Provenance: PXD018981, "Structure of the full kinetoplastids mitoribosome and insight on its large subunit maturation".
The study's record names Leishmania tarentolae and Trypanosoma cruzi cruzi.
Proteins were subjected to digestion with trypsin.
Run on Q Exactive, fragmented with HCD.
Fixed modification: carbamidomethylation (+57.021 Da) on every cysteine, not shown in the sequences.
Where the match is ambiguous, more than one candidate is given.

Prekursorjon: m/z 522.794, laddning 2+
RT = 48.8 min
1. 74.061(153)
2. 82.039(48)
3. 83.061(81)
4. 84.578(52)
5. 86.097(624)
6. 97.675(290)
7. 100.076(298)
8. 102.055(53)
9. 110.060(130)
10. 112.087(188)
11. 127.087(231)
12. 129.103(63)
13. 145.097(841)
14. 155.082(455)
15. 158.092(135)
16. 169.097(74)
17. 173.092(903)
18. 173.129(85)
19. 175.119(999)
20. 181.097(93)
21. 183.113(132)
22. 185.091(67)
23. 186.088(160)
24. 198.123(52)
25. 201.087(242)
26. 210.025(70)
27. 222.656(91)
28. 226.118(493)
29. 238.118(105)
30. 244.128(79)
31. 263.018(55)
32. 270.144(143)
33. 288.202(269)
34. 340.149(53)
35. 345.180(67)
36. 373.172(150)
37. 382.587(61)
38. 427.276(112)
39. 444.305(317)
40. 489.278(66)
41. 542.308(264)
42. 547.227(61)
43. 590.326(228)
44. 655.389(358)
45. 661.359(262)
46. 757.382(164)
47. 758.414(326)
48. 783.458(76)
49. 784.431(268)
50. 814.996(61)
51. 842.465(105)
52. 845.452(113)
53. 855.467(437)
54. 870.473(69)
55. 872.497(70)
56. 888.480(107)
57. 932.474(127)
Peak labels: [(74.06, "Imm-T"), (86.10, "Imm-L/I"), (102.06, "Imm-E"), (112.09, "Imm-R-NH3"), (145.10, "a2"), (155.08, "b2-H2O"), (158.09, "y1-NH3"), (173.09, "b2"), (175.12, "y1"), (201.09, "internal AE"), (226.12, "b3-H2O"), (244.13, "b3"), (288.20, "y2"), (373.17, "b4"), (427.28, "y3-NH3"), (444.31, "y3"), (542.31, "y4-NH3"), (655.39, "y5-NH3"), (757.38, "b7"), (783.46, "y6-H2O"), (784.43, "y6-NH3"), (855.47, "y7-NH3"), (870.47, "b8"), (872.50, "y7")]
Candidate: ATAELDRLR
Probability correct: 99%
Mods: none; Chemical formula: C43H77N15O15; Calculated mass: 1043.5724 Da; Intensity explained: 66%; Cleavages seen: 6 of 8; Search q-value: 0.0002; Measured neutral mass: 1043.573 Da
Another precursor seems to contribute: LSSPATLNSR [z=2] - y4 489.28, y5 590.33, y6 661.36, y7 758.41, y8 845.45, y9 932.47